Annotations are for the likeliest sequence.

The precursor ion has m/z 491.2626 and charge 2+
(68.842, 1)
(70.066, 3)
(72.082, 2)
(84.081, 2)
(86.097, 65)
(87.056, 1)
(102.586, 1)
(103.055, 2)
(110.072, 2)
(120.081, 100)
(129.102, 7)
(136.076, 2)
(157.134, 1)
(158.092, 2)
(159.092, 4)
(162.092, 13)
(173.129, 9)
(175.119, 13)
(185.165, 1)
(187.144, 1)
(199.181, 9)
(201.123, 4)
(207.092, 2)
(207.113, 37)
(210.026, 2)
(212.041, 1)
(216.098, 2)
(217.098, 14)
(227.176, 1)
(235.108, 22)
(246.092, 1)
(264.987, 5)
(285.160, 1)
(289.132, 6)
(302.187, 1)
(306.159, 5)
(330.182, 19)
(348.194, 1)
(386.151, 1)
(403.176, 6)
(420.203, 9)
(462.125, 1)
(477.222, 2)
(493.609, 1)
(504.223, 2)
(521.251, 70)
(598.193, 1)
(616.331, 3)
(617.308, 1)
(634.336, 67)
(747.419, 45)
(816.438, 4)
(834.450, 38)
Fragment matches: y1 +R = 175.119; y2 +M = 306.159; y3 +N = 420.203; y4 +T = 521.251; y5 +L = 634.336; y6 +L = 747.419; y7 +S = 834.450; b2 +FS = 235.108; b3 +L = 348.194; y1-NH3 = 158.092; y2-NH3 = 289.132; y3-NH3 = 403.176; y4-NH3 = 504.223; y5-NH3 = 617.308; y7-H2O = 816.438; b2-H2O = 217.098; b3-H2O = 330.182; a2 = 207.113; internal SL-CO = 173.129; internal LL-CO = 199.181; internal SL = 201.123; internal TN = 216.098; internal LL = 227.176; internal NM = 246.092; imm L/I = 86.097; imm N = 87.056; imm F = 120.081
Possible sequences: {"FSLLTNMR": "99%"}
Mods: none
Elemental formula: C43H72N12O12S
Calculated monoisotopic mass: 980.5113 Da
Precursor neutral mass: 980.511 Da
Termini: one end was not made by the enzyme

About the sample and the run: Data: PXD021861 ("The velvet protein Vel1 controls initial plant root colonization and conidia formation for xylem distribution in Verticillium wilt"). The material is from Verticillium dahliae JR2. Experimental condition: strain: JR2; material: mycelium; medium: potato dextrose medium; time: 72 h growth; extract: GFP-Trap affinity pull-down. For digestion, trypsin was used. Data were collected on Q Exactive HF. These are deconvoluted peaks, so an ion of higher charge, the precursor included, can appear at its 1+ m/z.